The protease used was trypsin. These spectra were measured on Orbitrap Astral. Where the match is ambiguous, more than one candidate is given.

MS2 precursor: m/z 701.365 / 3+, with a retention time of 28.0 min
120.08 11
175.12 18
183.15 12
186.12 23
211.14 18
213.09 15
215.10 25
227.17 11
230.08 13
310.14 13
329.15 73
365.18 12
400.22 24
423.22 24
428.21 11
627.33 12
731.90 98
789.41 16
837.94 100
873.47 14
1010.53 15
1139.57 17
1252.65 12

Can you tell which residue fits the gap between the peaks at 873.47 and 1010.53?
Gap: 137.06 | Match: histidine (H) | Residue mass: 137.06

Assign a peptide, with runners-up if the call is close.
{"VDNVPDPIIEHEDDIILR": "almost certain, 99%"}

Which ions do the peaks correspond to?
y1 175.12; int(PI-CO) 183.15; int(PI) 211.14; int(PD) 213.09; b2 215.10; int(II) 227.17; int(DN) 230.08; int(PDP) 310.14; b3 329.15; a4 400.22; int(PDPI) 423.22; b4 428.21; y12++ 731.90; y13++ 789.41; y14++ 837.94; y7 873.47; y8 1010.53; y9 1139.57; y10 1252.65

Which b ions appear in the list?
b2, b3 and b4.